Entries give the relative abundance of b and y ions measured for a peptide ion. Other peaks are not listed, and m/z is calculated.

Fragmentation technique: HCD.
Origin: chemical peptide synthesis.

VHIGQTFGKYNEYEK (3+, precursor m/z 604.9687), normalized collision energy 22
add_peak(147.113, 4)[y1] add_peak(237.135, 41)[b2] add_peak(276.155, 2)[y2] add_peak(318.677, 1)[b6++] add_peak(350.219, 12)[b3]
add_peak(423.187, 1)[y6++] add_peak(439.219, 3)[y3] add_peak(484.769, 2)[b9++] add_peak(487.235, 1)[y7++] add_peak(515.746, 2)[y8++]
add_peak(535.299, 1)[b5] add_peak(589.280, 2)[y9++] add_peak(636.346, 2)[b6] add_peak(639.804, 2)[y10++] add_peak(682.304, 2)[y5]
add_peak(687.844, 4)[b12++] add_peak(703.833, 2)[y11++] add_peak(732.344, 37)[y12++] add_peak(769.375, 3)[b13++] add_peak(783.415, 1)[b7]
add_peak(788.886, 100)[y13++] add_peak(833.897, 3)[b14++] add_peak(840.436, 2)[b8] add_peak(845.368, 5)[y6] add_peak(857.415, 4)[y14++]
add_peak(968.531, 1)[b9] add_peak(973.463, 1)[y7] add_peak(1030.484, 4)[y8]

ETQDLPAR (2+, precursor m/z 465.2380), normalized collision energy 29
add_peak(175.119, 9)[y1] add_peak(228.650, 1)[y4++] add_peak(231.098, 4)[b2] add_peak(246.156, 6)[y2] add_peak(343.209, 100)[y3]
add_peak(350.193, 4)[y6++] add_peak(359.156, 1)[b3] add_peak(400.717, 3)[y7++] add_peak(456.293, 32)[y4] add_peak(474.183, 1)[b4]
add_peak(571.320, 46)[y5] add_peak(587.267, 1)[b5] add_peak(699.378, 22)[y6] add_peak(800.426, 1)[y7]

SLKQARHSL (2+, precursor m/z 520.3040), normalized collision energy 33
add_peak(110.071, 4)[imm H] add_peak(132.102, 3)[y1] add_peak(201.123, 12)[b2] add_peak(219.134, 11)[y2] add_peak(356.193, 12)[y3]
add_peak(356.198, 12)[y6++] add_peak(411.241, 17)[b7++] add_peak(420.246, 60)[y7++] add_peak(454.757, 17)[b8++] add_peak(457.277, 10)[b4]
add_peak(476.788, 10)[y8++] add_peak(512.294, 14)[y4] add_peak(583.331, 42)[y5] add_peak(684.415, 9)[b6] add_peak(711.390, 100)[y6]
add_peak(821.474, 7)[b7] add_peak(839.485, 61)[y7]